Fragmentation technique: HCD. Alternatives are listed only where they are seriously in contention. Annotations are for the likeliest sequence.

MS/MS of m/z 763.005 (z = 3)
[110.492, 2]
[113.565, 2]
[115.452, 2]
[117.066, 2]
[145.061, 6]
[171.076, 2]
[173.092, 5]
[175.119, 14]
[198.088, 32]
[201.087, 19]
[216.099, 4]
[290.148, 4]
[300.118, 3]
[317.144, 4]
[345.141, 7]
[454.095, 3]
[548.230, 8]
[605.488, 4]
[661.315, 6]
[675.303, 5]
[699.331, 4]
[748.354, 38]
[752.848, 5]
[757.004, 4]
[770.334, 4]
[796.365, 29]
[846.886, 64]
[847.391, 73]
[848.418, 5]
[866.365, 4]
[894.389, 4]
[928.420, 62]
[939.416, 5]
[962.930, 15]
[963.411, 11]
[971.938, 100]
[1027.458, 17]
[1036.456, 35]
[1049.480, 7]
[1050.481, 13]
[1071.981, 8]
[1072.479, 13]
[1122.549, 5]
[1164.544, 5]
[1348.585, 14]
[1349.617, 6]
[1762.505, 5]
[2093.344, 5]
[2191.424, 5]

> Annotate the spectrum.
{"175.119": "y1+ +R", "290.148": "y2+ +D", "548.230": "y4+ +EE", "661.315": "y5+ +L", "748.354": "y6+ +S", "1049.480": "y9+ +SDV", "1348.585": "y12+ +PSD", "752.848": "y13++ +R", "796.365": "y14++ +S", "846.886": "y15++ +T", "928.420": "y16++ +Y", "971.938": "y17++ +S", "1071.981": "y19++ +AE", "145.061": "b2+ +GS", "216.099": "b3+ +A", "345.141": "b4+ +E", "939.416": "b9+", "1036.456": "b10+ +P", "770.334": "b15++", "962.930": "y17-H2O++", "963.411": "y17-NH3++", "1027.458": "y18-H2O++", "198.088": "b3-H2O+", "117.066": "a2+", "317.144": "a4+", "757.004": "precursor-H2O+++", "173.092": "AE-CO internal", "201.087": "AE internal", "300.118": "PSD internal", "847.391": "y15++ 13C", "1072.479": "y19++ 13C"}

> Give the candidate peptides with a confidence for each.
GSAESYTSRPSDSDVSLEEDR, 0.99